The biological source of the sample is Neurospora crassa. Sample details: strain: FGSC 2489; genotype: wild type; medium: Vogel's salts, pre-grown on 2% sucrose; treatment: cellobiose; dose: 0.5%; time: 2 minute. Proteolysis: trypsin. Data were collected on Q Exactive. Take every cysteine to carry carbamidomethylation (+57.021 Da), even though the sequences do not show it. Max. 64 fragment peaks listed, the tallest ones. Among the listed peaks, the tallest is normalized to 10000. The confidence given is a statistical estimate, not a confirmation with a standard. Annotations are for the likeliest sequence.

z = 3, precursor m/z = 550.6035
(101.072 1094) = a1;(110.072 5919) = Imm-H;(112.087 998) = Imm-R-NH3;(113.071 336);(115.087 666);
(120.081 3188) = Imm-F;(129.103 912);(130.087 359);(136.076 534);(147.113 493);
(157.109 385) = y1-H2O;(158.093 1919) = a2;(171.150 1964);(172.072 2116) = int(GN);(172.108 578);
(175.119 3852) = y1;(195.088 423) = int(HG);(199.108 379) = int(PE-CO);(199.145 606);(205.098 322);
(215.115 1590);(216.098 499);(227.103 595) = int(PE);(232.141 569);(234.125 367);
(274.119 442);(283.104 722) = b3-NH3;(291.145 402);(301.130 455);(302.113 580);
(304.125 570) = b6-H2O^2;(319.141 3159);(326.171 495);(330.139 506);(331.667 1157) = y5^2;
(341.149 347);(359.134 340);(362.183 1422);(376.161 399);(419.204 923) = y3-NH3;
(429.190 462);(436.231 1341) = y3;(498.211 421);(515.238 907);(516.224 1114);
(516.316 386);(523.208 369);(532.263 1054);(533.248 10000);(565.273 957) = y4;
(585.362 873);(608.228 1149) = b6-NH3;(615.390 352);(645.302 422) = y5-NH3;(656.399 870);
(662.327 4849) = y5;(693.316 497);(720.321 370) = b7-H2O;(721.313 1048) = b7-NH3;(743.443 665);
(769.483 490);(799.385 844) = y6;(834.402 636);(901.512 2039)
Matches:
  QGNMHGILHPENFR (confidence 0.90)
Calculated mass: 1648.7892 Da
Precursor error: -0.3 ppm
Protein match: Phosphotransferase (emp-1, V5IP98)
Taxon: Neurospora crassa
Observed mass: 1648.789 Da